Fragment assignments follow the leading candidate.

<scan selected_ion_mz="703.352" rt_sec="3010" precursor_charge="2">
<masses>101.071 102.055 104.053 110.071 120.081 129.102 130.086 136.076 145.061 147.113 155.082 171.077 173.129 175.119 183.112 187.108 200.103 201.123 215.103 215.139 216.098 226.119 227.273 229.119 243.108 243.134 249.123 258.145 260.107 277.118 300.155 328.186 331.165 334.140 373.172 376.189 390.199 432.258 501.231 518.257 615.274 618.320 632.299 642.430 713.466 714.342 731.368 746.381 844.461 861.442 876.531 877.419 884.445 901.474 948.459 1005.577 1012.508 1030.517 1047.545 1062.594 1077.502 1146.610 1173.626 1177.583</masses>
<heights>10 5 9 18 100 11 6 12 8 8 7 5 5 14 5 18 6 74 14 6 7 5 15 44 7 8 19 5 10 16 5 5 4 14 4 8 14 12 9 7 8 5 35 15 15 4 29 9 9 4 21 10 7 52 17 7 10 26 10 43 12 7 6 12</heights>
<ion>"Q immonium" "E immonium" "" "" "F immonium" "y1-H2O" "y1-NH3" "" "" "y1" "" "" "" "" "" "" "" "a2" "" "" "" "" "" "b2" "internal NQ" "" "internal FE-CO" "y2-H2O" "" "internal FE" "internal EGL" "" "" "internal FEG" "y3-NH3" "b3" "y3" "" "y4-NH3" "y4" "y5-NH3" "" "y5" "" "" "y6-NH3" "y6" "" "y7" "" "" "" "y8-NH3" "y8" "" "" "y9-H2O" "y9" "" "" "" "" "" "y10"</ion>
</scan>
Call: DLFEGLVNQNEK (secure, 99%)
PTMs: none; Molecular formula: C61H96N16O22; Calculated monoisotopic mass: 1404.6885 Da; Explained intensity: 60%; Bonds covered: 9 of 11; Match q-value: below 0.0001; Precursor neutral mass: 1404.689 Da

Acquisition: Protein cleavage by trypsin. Precursor fragmentation: HCD.